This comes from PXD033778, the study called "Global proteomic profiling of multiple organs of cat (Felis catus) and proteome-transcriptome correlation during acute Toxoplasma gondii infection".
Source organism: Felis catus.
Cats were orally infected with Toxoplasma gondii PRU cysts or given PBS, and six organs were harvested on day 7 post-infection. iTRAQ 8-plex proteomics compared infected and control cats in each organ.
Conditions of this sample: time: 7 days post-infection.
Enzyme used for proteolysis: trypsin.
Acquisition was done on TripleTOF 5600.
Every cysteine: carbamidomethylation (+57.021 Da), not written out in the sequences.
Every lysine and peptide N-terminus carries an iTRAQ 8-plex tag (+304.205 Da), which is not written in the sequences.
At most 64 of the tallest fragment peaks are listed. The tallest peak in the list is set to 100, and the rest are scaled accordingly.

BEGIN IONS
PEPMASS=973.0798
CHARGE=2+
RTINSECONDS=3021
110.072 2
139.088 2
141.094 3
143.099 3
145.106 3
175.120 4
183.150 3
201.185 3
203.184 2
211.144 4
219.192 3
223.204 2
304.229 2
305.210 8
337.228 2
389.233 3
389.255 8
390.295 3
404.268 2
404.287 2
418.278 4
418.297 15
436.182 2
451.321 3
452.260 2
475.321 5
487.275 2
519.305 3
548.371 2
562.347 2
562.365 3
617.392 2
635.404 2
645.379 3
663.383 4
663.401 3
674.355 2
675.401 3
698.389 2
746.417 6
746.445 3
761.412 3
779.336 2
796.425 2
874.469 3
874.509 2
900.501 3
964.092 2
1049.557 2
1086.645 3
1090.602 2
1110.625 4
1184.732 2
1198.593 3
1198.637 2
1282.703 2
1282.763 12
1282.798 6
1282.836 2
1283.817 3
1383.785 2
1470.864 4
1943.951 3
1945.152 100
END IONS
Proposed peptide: IGSTPVLVLSGLDTIR - secure, 99%
Elemental formula: C80[13C]7H153N22[15N]O26
Precursor error: -5.7 ppm
Intensity explained: 23%
Observed mass: 1944.145 Da
Fragment annotation: 175.120 y1+ | 389.255 y3+ | 390.295 a1+ | 418.297 b1+ | 475.321 b2+ | 562.347 b3+ | 635.404 a4+ | 645.379 b4-H2O+ | 663.401 b4+ | 761.412 y7+ | 874.509 y8+ | 964.092 p-H2O++ | 1086.645 y10+ | 1282.763 y12+ | 1470.864 y14+